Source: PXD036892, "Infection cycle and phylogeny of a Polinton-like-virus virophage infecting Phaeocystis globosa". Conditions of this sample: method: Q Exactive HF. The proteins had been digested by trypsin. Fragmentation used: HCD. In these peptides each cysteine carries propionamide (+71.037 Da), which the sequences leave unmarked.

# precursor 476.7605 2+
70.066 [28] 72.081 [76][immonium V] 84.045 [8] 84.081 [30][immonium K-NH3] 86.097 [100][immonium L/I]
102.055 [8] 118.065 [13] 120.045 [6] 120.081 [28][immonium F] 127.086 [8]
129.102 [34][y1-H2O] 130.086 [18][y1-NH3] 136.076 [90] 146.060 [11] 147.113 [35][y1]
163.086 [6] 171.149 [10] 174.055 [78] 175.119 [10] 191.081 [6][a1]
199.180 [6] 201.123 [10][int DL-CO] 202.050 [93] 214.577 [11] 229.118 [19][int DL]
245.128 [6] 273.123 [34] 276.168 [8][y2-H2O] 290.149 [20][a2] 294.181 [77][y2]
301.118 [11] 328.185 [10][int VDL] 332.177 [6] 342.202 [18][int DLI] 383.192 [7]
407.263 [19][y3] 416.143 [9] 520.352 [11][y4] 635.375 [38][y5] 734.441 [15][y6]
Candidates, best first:
* W(diox)VDLIFK | 90%
Modifications: dioxidation on W1
Chemical formula: C47H69N9O12
Matched intensity: 56%
Backbone bonds with an ion: 6 of 6
Observed mass: 951.506 Da